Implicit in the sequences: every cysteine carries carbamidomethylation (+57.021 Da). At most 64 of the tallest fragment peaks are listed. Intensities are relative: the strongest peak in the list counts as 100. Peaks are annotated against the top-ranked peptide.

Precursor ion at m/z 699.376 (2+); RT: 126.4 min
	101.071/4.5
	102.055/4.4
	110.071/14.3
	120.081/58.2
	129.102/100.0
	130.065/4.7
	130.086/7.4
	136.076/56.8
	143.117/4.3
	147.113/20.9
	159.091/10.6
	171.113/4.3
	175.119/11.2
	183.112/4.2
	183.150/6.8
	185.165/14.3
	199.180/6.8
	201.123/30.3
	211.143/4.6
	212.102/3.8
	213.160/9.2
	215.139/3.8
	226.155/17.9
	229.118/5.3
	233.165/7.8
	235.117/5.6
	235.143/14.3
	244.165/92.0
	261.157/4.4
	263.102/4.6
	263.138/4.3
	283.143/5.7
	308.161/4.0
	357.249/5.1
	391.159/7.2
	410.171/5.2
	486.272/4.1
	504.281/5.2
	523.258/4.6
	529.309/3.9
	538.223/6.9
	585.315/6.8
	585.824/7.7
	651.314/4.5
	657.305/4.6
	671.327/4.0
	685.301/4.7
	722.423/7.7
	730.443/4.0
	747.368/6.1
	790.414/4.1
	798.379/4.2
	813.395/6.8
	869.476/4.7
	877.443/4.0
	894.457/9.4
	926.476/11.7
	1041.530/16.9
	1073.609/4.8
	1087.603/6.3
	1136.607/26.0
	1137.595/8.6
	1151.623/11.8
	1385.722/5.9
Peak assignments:
m/z 147.113: y1
m/z 244.165: y2
m/z 357.249: y3
m/z 1041.530: y8
m/z 585.315: y9²⁺
m/z 229.118: b2
m/z 504.281: b4
m/z 747.368: b6
m/z 129.102: y1-H2O
m/z 130.086: y1-NH3
m/z 226.155: y2-H2O
m/z 877.443: y7-NH3
m/z 1151.623: y9-H2O
m/z 486.272: b4-H2O
m/z 308.161: b5-NH3²⁺
m/z 201.123: a2
m/z 391.159: internal FQD
m/z 410.171: internal DFF
m/z 523.258: internal DFFI
m/z 101.071: imm(Q)
m/z 120.081: imm(F)
Peptide: DIKFQDFFIPK
Confidence in the match: secure, 99%
PTMs: none
Molecular formula: C69H100N14O17
Backbone bonds with an ion: 7 of 10
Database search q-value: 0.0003
Organism: Mus musculus
Measured neutral mass: 1396.737 Da

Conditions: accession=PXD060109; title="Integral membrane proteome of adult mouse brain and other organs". Sample organism: Mus musculus. Proteins were digested with trypsin.